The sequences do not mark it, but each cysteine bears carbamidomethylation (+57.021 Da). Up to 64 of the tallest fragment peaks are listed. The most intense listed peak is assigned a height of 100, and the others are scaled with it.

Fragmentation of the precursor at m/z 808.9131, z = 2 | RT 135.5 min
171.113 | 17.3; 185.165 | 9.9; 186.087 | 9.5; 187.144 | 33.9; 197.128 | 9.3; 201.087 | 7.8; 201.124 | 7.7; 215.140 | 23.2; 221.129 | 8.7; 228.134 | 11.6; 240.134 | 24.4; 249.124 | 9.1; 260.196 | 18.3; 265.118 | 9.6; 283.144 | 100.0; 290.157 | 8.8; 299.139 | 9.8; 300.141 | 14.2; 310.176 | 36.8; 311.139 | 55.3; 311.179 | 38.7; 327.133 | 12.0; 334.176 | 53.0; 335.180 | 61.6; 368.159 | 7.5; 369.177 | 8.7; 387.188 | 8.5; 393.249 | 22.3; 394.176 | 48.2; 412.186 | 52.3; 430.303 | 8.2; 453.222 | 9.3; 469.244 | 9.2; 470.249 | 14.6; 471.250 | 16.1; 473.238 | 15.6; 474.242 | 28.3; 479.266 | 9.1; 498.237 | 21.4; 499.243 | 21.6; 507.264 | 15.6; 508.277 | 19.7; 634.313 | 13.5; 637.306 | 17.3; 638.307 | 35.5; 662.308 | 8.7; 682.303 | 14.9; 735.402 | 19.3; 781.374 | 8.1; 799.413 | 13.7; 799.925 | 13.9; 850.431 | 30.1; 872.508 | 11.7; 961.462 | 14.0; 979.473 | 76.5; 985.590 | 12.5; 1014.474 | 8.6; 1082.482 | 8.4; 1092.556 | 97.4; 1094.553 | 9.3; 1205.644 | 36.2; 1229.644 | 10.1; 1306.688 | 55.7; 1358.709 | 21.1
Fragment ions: 393.249 is y3 +FVK | 508.277 is y4 +D | 735.402 is y6 +NL | 850.431 is y7 +D | 979.473 is y8 +E | 1092.556 is y9 +L | 1205.644 is y10 +L | 1306.688 is y11 +T | 311.139 is b2 +FY | 412.186 is b3 +T | 961.462 is y8-H2O | 394.176 is b3-H2O | 507.264 is b4-H2O | 283.144 is a2 | 187.144 is internal TL-CO | 197.128 is internal TL-H2O | 215.140 is internal TL | 228.134 is internal NL | 265.118 is internal YT
Putative peptide: FYTLLEDNLDFVK, probability 0.99
Modifications: none | Molecular formula: C77H113N15O23 | Theoretical neutral mass: 1615.8134 Da | Error: -1.1 ppm | Explained intensity: 50% | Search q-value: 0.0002 | From protein: Adenylosuccinate synthetase (purA, O67321) | Taxon: Aquifex aeolicus | Neutral mass: 1615.812 Da | Residues whose order the peaks leave open: F1-Y2, N8-L9, F11-K13

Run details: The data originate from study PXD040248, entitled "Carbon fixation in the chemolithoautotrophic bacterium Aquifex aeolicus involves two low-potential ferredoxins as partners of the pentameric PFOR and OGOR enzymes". The sample originates from Aquifex aeolicus. Sample conditions: strain: VF5; material: cells; medium: SME mineral medium with H2/CO2 and thiosulfate; time: late exponential phase; extract: soluble fraction. The enzyme used for digestion was trypsin. Acquisition: HCD on Q Exactive.